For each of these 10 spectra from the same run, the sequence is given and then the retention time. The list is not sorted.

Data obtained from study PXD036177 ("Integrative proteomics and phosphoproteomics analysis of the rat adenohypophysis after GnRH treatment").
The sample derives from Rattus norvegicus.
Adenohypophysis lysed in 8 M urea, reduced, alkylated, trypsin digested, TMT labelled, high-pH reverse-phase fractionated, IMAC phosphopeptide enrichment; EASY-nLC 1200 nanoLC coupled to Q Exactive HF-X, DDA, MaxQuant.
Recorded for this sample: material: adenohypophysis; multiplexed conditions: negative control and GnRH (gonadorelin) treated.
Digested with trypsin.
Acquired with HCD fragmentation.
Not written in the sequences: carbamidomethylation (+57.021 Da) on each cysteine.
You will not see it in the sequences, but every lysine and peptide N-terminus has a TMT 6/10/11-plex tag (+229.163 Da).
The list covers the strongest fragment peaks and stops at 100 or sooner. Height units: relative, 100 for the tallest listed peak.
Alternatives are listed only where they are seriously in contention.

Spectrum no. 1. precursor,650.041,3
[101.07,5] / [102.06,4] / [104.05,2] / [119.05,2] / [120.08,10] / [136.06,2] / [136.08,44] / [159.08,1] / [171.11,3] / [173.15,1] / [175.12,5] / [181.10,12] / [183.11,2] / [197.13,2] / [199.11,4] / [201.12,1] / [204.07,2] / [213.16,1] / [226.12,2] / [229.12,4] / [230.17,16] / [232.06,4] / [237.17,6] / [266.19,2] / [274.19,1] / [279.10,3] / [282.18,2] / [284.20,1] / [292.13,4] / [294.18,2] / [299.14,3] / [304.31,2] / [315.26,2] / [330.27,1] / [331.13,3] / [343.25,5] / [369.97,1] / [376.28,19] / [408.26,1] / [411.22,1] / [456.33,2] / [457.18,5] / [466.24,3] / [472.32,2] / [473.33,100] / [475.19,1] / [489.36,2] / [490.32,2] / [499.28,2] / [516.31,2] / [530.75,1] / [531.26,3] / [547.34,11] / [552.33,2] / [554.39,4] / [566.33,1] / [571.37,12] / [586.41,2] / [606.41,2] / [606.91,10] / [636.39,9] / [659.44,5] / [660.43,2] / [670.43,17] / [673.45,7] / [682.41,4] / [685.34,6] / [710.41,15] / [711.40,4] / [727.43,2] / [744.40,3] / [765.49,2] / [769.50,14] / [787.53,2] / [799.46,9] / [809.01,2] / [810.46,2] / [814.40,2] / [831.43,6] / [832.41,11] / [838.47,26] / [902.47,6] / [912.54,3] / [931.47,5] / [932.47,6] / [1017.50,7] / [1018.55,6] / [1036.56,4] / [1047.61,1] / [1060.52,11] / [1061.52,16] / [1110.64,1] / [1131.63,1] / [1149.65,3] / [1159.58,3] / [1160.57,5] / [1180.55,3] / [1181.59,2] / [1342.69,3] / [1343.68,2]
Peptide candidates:
* LFGYQPTIYYPK - 0.99
Interpreted peaks:
101.07	imm. Q
120.08	imm. F
136.08	imm. Y
171.11	internal PT-CO
181.10	internal PT-H2O
199.11	internal PT
226.12	internal QP
230.17	intact tag
237.17	y2++
292.13	internal YQ
315.26	a1+
343.25	b1+
376.28	y1+
473.33	y2+
490.32	b2+
547.34	b3+
636.39	y3+
682.41	a4+
710.41	b4+
799.46	y4+
838.47	b5+
912.54	y5+
1018.55	b7-H2O+
1036.56	b7+
1110.64	y7+
1131.63	b8-H2O+
1149.65	b8+
Recorded at 48.9 min

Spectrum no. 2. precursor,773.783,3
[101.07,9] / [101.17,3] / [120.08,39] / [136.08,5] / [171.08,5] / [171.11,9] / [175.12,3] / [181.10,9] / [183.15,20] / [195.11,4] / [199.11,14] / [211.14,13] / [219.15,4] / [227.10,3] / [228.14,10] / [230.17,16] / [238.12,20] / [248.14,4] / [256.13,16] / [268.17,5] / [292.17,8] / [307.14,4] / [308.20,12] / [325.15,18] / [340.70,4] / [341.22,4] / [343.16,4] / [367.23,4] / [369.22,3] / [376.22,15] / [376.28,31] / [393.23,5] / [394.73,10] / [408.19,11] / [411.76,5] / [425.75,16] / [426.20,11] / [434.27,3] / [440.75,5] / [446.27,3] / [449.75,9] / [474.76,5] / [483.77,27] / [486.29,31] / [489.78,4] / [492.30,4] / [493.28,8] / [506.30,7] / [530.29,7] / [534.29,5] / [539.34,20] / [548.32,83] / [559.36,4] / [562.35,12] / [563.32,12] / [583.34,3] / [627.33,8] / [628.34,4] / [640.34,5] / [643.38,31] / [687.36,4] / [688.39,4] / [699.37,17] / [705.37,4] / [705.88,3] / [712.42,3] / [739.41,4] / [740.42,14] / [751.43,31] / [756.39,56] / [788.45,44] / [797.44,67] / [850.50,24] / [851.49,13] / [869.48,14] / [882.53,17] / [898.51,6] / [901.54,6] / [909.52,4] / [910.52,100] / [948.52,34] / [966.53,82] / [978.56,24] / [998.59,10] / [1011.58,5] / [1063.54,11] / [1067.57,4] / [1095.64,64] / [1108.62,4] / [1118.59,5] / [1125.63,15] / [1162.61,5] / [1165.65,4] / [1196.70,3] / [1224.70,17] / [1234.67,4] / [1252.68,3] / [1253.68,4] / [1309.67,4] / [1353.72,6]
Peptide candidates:
* QQPPAVQFVPPLPEWK - 0.99
Interpreted peaks:
101.07	imm. Q
120.08	imm. F
230.17	intact tag
268.17	internal PAV
308.20	internal PPL
376.28	y1+
394.73	y4++
486.29	b2+
493.28	internal PPAVQ
534.29	internal PPLPE
548.32	y7++
562.35	y2+
583.34	b3+
640.34	internal PPAVQF
751.43	b5+
788.45	y4+
850.50	b6+
901.54	y5+
978.56	b7+
998.59	y6+
1095.64	y7+
1125.63	b8+
1196.70	a9+
1224.70	b9+
Apparently also in the isolation window: YFSLGLPTGSTPLGCYK, charge 3, m/z 773.76; its peaks: y2+ 539.34, b3+ 627.33, y3+ 699.37, b4+ 740.42, y4+ 756.39, b5+ 797.44, y5+ 869.48, b6+ 910.52, y6+ 966.53, y7+ 1067.57, b8+ 1108.62, b9+ 1165.65, b10+ 1252.68, b11+ 1353.72
Recorded at 50.2 min

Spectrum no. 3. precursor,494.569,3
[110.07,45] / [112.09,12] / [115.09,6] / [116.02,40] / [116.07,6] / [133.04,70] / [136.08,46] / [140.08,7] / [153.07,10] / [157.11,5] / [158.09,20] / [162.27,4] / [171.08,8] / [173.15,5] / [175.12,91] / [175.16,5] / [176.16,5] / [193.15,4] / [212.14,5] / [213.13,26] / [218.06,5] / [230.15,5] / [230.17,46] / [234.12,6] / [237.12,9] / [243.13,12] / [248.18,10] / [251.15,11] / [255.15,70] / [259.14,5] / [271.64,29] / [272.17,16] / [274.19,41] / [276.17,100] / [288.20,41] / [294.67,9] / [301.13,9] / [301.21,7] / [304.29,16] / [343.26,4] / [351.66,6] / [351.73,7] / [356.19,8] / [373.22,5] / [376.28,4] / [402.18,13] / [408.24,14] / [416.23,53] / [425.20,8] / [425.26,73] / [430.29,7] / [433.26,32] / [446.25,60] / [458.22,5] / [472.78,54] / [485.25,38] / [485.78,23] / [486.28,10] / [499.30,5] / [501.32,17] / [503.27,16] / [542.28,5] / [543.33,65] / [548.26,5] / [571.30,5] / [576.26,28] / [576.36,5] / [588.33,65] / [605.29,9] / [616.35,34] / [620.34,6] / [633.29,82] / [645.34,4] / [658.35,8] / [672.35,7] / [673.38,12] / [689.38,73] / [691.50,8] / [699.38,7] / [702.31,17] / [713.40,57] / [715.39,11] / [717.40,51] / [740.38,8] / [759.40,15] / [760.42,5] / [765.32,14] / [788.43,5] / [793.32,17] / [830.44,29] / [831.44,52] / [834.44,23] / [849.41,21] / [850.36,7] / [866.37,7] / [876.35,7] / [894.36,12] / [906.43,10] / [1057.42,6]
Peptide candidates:
* ADCGCTYHLR - 0.99
Interpreted peaks:
110.07	imm. H
112.09	imm. R-NH3
133.04	imm. C(cam)
136.08	imm. Y
157.11	y1-H2O+
158.09	y1-NH3+
175.12	y1+
213.13	y3++
230.17	intact tag
288.20	y2+
294.67	y4++
301.21	b1+
402.18	internal TYH
408.24	y3-NH3+
416.23	b2+
425.20	y6++
425.26	y3+
571.30	y4-NH3+
576.26	b3+
588.33	y4+
605.29	a4+
633.29	b4+
672.35	y5-NH3+
689.38	y5+
765.32	a5+
793.32	b5+
849.41	y6+
866.37	a6+
876.35	b6-H2O+
894.36	b6+
906.43	y7+
1057.42	b7+
Recorded at 16.1 min

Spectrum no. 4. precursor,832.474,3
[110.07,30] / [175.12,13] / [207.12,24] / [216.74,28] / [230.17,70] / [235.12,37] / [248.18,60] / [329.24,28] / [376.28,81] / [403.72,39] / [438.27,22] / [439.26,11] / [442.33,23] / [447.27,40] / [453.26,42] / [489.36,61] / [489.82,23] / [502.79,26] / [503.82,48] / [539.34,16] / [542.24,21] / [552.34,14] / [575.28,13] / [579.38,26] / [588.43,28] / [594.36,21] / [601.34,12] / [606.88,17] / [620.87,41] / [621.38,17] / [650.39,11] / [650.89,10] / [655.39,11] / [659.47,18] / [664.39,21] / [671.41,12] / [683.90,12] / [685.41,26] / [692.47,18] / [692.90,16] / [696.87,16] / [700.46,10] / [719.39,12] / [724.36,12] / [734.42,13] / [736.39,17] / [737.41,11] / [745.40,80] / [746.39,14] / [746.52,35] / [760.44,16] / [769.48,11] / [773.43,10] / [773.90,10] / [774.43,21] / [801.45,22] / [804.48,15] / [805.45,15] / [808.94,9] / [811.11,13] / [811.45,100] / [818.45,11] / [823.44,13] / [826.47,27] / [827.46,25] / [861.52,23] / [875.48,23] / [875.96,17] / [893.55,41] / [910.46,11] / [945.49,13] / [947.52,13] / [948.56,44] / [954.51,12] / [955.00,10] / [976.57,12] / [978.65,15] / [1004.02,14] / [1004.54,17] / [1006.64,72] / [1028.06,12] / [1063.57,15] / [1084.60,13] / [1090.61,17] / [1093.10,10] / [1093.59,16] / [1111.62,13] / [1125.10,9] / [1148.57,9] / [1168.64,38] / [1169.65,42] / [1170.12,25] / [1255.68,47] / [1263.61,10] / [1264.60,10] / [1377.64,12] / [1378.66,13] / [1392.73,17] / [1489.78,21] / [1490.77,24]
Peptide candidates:
* VIHLSNLPHSGYSDSAVLK - 0.99
Interpreted peaks:
110.07	imm. H
207.12	internal PH-CO
230.17	intact tag
235.12	internal PH
329.24	b1+
376.28	y1+
438.27	b6-H2O++
442.33	b2+
447.27	b6++
489.36	y2+
503.82	b7++
552.34	b8++
579.38	b3+
588.43	y3+
620.87	b9++
655.39	b10-H2O++
659.47	y4+
664.39	b10++
683.90	b11-H2O++
692.47	b4+
692.90	b11++
696.87	y11++
736.39	y12-H2O++
745.40	y12++
774.43	b12++
808.94	b13-H2O++
826.47	p-H2O+++
861.52	y6+
893.55	b6+
910.46	b15-NH3++
945.49	b16-H2O++
948.56	y7+
954.51	b16++
1004.02	b17++
1006.64	b7+
1111.62	y8+
1168.64	y9+
1169.65	y9+ 13C
1255.68	y10+
1392.73	y11+
1489.78	y12+
Recorded at 39.7 min

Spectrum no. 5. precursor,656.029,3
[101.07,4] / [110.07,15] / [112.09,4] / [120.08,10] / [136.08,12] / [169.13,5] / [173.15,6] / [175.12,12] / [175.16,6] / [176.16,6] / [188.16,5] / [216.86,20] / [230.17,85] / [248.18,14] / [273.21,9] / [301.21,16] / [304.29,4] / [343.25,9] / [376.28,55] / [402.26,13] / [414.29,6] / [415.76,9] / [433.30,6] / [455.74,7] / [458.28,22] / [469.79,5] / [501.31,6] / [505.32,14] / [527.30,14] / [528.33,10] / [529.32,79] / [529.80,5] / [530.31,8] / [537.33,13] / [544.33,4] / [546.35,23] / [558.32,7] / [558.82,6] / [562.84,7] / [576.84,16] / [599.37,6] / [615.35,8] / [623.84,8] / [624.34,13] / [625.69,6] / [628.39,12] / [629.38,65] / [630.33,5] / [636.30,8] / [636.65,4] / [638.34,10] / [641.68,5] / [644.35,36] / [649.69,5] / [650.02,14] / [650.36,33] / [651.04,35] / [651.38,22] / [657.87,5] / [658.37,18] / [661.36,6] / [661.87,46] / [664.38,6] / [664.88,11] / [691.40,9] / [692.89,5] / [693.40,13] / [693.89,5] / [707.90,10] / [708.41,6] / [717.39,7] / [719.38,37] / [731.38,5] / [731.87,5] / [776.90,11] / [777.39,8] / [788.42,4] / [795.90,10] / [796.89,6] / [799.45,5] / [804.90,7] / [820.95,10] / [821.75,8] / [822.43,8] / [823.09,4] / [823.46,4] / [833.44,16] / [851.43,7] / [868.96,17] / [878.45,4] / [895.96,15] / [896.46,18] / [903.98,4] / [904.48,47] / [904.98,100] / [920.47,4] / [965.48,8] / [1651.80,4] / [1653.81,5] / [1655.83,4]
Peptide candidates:
* ALDDKNCWEK - 0.99
Interpreted peaks:
230.17	intact tag
273.21	a1+
301.21	b1+
376.28	y1+
414.29	b2+
505.32	y2+
529.32	b3+
558.32	b6++
638.34	b7++
644.35	b4+
650.02	p-H2O+++
650.36	p-NH3+++
661.87	y6++
691.40	y3+
719.38	y7++
731.38	b8++
776.90	y8++
795.90	b9++
833.44	y9++
851.43	y4+
965.48	y5+
Recorded at 32.2 min

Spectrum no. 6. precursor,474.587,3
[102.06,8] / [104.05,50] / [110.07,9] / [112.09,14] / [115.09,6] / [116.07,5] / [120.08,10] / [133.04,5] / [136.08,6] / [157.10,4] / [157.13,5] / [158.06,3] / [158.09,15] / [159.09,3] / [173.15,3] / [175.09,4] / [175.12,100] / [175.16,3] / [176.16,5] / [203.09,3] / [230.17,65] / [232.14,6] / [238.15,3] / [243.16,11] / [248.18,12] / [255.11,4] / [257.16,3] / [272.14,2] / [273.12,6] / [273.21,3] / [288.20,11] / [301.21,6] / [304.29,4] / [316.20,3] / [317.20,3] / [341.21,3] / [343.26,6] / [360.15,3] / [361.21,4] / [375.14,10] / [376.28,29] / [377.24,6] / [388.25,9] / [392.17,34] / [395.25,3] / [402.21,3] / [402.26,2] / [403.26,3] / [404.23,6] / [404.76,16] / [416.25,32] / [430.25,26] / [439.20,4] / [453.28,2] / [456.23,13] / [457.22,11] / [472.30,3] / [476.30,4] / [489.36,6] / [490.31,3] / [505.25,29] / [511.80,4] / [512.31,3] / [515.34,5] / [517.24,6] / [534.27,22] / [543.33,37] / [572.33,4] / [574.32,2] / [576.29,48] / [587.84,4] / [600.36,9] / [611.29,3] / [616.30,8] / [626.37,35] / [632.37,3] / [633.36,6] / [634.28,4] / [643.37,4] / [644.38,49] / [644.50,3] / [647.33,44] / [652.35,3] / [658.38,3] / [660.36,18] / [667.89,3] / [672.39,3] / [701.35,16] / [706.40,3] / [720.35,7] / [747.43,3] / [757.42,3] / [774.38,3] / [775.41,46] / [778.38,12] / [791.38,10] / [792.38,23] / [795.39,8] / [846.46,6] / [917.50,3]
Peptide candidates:
* AELTMAALCGR - 0.99
Interpreted peaks:
102.06	imm. E
104.05	imm. M
112.09	imm. R-NH3
133.04	imm. C(cam)
158.09	y1-NH3+
175.09	internal MA-CO
175.12	y1+
203.09	internal MA
230.17	intact tag
232.14	y2+
273.21	a1+
301.21	b1+
375.14	y3-NH3+
392.17	y3+
430.25	b2+
505.25	y4+
515.34	a3+
543.33	b3+
576.29	y5+
626.37	b4-H2O+
644.38	b4+
647.33	y6+
757.42	b5-H2O+
778.38	y7+
846.46	b6+
917.50	b7+
Recorded at 40.9 min

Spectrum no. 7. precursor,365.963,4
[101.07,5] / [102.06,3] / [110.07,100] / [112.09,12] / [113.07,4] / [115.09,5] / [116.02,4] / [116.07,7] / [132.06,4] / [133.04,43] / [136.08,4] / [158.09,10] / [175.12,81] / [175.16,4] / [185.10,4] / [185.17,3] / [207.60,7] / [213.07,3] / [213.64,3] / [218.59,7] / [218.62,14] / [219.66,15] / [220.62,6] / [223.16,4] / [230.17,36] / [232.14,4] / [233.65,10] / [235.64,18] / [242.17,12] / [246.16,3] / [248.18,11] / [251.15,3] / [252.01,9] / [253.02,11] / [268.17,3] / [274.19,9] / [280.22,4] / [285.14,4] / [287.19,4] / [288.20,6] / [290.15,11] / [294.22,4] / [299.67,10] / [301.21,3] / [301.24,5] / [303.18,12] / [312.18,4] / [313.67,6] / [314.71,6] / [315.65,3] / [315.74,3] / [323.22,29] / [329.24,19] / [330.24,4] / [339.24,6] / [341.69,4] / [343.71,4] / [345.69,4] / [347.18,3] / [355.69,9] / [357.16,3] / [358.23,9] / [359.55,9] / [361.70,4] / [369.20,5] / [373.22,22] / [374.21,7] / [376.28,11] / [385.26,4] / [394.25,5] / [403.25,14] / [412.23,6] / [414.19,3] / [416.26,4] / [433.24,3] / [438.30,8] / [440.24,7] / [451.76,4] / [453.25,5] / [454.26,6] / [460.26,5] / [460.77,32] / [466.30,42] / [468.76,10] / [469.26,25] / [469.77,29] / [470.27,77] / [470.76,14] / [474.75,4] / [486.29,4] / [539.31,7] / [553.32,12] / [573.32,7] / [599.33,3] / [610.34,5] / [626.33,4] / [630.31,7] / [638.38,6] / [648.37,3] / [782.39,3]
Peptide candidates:
* QNTHLVVHQR - 0.99
Interpreted peaks:
101.07	imm. Q
110.07	imm. H
112.09	imm. R-NH3
158.09	y1-NH3+
175.12	y1+
220.62	y3++
230.17	intact tag
303.18	y2+
330.24	a1+
347.18	b4-NH3++
355.69	b4++
358.23	b1+
361.70	p-NH3++++
412.23	b5++
440.24	y3+
453.25	b6-NH3++
454.26	b2-H2O+
486.29	y8-H2O++
539.31	y4+
573.32	b3+
638.38	y5+
Apparently also in the isolation window: VHCPPTR, charge 3, m/z 365.87; its peaks: y3+ 373.22, b2+ 466.30, y4+ 470.27, b3+ 626.33, y5+ 630.31
Recorded at 8.9 min

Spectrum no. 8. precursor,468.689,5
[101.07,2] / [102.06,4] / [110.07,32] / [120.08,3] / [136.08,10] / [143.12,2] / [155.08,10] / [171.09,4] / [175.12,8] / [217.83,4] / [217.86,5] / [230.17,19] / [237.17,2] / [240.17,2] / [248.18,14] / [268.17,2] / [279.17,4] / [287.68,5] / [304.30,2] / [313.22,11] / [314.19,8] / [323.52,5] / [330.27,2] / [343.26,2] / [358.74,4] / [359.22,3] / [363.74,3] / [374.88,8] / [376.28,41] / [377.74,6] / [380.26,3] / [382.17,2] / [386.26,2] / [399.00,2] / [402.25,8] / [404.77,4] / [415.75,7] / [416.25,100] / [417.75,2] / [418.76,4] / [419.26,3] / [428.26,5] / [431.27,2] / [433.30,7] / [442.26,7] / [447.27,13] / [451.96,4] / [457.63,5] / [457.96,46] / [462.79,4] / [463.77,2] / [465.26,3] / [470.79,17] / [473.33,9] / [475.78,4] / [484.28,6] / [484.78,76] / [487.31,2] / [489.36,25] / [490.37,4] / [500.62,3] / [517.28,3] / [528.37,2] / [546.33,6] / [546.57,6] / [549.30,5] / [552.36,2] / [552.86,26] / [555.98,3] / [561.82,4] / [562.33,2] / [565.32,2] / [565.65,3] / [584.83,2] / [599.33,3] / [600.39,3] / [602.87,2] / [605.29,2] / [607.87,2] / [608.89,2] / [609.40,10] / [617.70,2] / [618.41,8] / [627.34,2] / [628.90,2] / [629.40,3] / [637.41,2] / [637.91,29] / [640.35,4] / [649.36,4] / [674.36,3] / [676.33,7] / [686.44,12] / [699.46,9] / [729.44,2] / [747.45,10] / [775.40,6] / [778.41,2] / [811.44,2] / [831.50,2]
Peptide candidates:
* KEDHPGIKEELK - 0.99
Interpreted peaks:
102.06	imm. E
110.07	imm. H
155.08	internal PG
230.17	intact tag
268.17	internal PGI
323.52	b4+++
358.74	b2++
374.88	b6+++
376.28	y1+
416.25	b3++
457.96	y8+++
475.78	b4-H2O++
484.78	b4++
487.31	internal KE
489.36	y2+
528.37	internal GIK
552.86	y5++
561.82	b6++
600.39	y3-H2O+
609.40	y6++
617.70	b10+++
618.41	y3+
628.90	y7-H2O++
629.40	y7-NH3++
637.91	y7++
686.44	y8++
729.44	y4-H2O+
747.45	y4+
831.50	b3+
Recorded at 24.3 min

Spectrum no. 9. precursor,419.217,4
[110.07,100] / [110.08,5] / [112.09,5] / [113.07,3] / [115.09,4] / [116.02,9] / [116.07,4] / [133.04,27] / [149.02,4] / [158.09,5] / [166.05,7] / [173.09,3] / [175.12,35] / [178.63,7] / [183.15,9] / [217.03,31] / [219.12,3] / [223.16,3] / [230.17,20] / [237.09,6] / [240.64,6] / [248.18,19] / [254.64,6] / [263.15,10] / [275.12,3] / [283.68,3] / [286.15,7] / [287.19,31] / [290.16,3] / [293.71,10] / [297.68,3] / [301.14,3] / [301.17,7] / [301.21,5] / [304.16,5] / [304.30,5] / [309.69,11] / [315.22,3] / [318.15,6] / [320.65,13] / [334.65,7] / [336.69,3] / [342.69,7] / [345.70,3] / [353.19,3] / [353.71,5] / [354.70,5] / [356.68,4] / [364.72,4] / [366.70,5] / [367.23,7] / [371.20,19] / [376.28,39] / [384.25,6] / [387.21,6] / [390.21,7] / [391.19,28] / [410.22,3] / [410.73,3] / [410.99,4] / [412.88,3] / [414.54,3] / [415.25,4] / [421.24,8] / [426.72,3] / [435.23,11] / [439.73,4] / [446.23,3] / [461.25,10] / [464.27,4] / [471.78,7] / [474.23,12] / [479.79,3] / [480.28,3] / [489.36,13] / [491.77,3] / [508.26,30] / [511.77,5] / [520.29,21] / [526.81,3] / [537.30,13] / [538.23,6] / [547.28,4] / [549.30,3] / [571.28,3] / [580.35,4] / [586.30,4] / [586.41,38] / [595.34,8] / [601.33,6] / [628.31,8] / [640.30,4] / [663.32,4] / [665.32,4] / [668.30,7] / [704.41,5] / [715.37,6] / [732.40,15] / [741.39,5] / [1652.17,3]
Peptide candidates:
* GPPNHHLGPM(+15.99)SER - 0.99
Interpreted peaks:
110.07	imm. H
112.09	imm. R-NH3
158.09	y1-NH3+
175.12	y1+
230.17	intact tag
286.15	y5-CH4SO++
287.19	b1+
304.16	y2+
318.15	y5++
366.70	b5++
384.25	b2+
391.19	y3+
426.72	b6-NH3++
435.23	b6++
474.23	y4-CH4SO+
491.77	b7++
511.77	b8-NH3++
520.29	b8++
538.23	y4+
595.34	b4+
628.31	y6-CH4SO+
704.41	a5+
715.37	b5-NH3+
732.40	b5+
741.39	y7-CH4SO+
Recorded at 8.9 min

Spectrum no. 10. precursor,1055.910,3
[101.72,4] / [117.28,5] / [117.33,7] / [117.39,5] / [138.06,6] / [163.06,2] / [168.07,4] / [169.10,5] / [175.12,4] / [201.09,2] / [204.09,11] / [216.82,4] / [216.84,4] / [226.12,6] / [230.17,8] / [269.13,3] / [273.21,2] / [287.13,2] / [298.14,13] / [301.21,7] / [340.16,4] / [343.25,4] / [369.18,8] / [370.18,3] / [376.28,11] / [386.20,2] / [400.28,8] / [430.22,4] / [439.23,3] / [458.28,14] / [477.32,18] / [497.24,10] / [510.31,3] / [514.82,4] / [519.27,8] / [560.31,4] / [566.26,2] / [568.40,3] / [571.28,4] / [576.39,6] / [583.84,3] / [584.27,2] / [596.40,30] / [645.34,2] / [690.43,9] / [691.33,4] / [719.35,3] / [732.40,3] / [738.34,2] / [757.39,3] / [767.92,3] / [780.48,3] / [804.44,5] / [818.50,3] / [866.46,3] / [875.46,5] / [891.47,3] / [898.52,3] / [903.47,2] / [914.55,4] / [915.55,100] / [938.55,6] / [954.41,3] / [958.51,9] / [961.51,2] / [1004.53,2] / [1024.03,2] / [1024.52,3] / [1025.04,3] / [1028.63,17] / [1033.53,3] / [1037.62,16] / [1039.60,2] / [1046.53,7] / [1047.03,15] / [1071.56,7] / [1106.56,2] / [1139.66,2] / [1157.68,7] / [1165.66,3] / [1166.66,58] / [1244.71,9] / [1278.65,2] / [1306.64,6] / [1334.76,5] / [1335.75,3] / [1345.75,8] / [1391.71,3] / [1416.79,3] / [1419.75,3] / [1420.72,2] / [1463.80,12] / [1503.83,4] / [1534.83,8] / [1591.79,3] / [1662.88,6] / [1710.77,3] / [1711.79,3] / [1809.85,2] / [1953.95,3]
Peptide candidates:
* LGPVPSGTVEPAEAQSATSELPQNVTK - 0.99
Interpreted peaks:
169.10	internal PA
201.09	internal AE
226.12	internal PQ
230.17	intact tag
269.13	internal AQS-H2O
287.13	internal AQS
298.14	internal EPA
340.16	internal PQN
343.25	b1+
369.18	internal PAEA
376.28	y1+
400.28	b2+
439.23	internal PQNV
458.28	y6++
477.32	y2+
497.24	internal PAEAQ
514.82	y7++
568.40	a4+
571.28	internal PSGTVE
576.39	y3+
584.27	internal PAEAQS
596.40	b4+
690.43	y4+
780.48	b6+
818.50	y5+
898.52	y6-NH3+
915.55	y6+
938.55	b8+
1028.63	y7+
1037.62	b9+
1139.66	y8-H2O+
1157.68	y8+
1166.66	b10+
1244.71	y9+
1334.76	b12+
1345.75	y10+
1416.79	y11+
1463.80	b13+
1503.83	y12+
1534.83	b14+
1662.88	b15+
Recorded at 45.1 min